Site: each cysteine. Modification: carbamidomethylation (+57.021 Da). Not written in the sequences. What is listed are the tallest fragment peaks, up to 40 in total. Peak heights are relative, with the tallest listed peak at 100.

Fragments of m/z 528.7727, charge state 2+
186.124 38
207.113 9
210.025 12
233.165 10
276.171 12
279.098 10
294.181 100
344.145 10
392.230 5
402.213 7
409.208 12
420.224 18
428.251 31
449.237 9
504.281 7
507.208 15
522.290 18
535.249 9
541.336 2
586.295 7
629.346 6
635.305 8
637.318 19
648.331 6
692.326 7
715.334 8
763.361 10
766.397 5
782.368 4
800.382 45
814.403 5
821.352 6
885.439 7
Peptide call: AGKYDLDFK
Probability: 99%
Close rivals: nothing close
Modified residues: none
Molecular formula: C49H73N11O15
Calculated monoisotopic mass: 1055.5288 Da
Precursor mass error: +2.0 ppm
Explained intensity: 72%
Bond coverage: 5 of 8
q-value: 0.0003
Order not shown by the fragments: A1-K3, F8-K9
Peak identities: internal GK at 186.12, y2-H2O at 276.17, internal YD at 279.10, y2 at 294.18, internal DLD at 344.15, a4 at 392.23, b4-H2O at 402.21, y3 at 409.21, b4 at 420.22, y4-H2O at 504.28, internal YDLD at 507.21, y4 at 522.29, b5 at 535.25, y5 at 637.32, b6 at 648.33, b7 at 763.36, y6-H2O at 782.37, y6 at 800.38

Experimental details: The sample analysed here came from Salmo salar. The sample: material: blood plasma. Proteolysis was carried out with trypsin. Instrument for these spectra: Q Exactive.